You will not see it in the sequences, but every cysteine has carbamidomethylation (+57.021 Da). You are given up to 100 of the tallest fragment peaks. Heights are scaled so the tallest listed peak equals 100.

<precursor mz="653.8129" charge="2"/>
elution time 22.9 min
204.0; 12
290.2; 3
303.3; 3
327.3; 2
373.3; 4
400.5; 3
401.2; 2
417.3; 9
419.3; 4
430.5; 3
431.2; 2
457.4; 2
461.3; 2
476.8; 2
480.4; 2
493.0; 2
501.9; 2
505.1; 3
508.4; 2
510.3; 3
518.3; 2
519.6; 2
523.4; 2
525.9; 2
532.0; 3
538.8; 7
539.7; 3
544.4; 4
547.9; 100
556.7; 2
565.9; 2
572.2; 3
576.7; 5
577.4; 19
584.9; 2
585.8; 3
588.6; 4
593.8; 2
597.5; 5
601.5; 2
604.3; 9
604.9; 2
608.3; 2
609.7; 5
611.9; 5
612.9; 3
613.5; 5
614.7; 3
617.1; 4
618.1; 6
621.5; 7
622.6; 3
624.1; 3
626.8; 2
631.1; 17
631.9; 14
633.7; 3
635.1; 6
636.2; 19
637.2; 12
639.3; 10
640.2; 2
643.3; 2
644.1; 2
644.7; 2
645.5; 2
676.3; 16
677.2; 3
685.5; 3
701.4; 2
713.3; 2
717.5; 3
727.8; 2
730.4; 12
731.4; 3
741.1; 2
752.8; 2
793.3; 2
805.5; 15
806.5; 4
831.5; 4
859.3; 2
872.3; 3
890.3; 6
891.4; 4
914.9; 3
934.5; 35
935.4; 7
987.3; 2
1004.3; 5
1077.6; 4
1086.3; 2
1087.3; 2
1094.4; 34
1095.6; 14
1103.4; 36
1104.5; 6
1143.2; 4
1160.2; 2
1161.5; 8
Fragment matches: y2 +GK 204.0, y3 +V 303.3, y4 +N 417.3, y5 +C 577.4, y6 +V 676.3, y7 +E 805.5, y8 +E 934.5, y9 +C 1094.4, y9^2+ 547.9, y10^2+ +L 604.3, b3 +VLC 373.3, b5 +EE 631.1, b6 +V 730.4, b7 +C 890.3, b8 +N 1004.3, b9 +V 1103.4, b7-H2O 872.3, b8-NH3 987.3, y6 isotope 677.2, b6 isotope 731.4, y7 isotope 806.5, y8 isotope 935.4, y9 isotope 1095.6, b9 isotope 1104.5
Candidate: VLCEEVCNVGK (0.99)
Mods: only the fixed ones | Calculated monoisotopic mass: 1305.6057 Da | Explained intensity: 58% | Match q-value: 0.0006 | Organism: Trypanosoma brucei | Neutral mass: 1305.611 Da | Order not fixed by the main ion series: G10-K11

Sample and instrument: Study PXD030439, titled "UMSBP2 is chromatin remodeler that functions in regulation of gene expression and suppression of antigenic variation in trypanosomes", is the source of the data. The sample derives from Trypanosoma brucei. Experimental condition: material: cell lysate; treatment: affinity pull-down with TbUMSBP2 bait; extract: high-salt eluate, SDS-PAGE gel band, tryptic digest. The peptides result from digestion with trypsin. Instrument used: LTQ Orbitrap. Fragmentation used: CID. The fragment scans are low resolution (about ±0.5 m/z).